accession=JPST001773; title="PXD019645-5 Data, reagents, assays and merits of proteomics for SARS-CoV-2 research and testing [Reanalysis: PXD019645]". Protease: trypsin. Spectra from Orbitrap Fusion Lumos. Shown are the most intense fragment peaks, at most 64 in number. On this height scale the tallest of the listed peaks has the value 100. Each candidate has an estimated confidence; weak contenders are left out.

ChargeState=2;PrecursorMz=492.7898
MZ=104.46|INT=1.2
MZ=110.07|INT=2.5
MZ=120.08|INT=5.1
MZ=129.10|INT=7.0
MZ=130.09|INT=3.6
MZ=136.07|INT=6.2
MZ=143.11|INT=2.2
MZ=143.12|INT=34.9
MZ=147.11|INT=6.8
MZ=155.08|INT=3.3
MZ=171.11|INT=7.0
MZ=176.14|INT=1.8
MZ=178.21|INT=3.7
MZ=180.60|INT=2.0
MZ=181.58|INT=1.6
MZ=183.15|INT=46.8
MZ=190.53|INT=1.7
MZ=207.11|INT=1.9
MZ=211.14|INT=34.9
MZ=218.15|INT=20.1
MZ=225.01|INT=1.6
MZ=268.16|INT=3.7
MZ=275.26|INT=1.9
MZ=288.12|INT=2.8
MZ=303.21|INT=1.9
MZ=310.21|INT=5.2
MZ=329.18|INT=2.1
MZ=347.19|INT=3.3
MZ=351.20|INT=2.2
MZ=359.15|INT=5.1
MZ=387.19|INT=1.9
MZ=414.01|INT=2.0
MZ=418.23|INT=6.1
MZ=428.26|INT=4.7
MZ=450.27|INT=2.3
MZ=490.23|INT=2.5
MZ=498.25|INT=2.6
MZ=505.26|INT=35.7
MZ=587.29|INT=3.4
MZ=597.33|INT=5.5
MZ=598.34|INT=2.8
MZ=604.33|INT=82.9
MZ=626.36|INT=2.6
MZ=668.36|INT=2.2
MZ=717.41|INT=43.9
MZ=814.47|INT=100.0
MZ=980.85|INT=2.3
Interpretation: GLPLVSAEAK [firm, 99%]
PTMs: none | Theoretical neutral mass: 983.5651 Da | Share of listed intensity explained: 86% | Observed mass: 983.565 Da | Order not shown by the fragments: G1-L2
Peak annotations:
129.10	y(1)-H2O
130.09	y(1)-NH3
143.12	a(2)
147.11	y(1)
171.11	b(2)
183.15	internal-LP-CO
211.14	internal-LP
218.15	y(2)
268.16	b(3)
310.21	internal-PLV
329.18	y(3)-H2O
347.19	y(3)
359.15	internal-SAEA
387.19	internal-VSAE
418.23	y(4)
505.26	y(5)
604.33	y(6)
717.41	y(7)
814.47	y(8)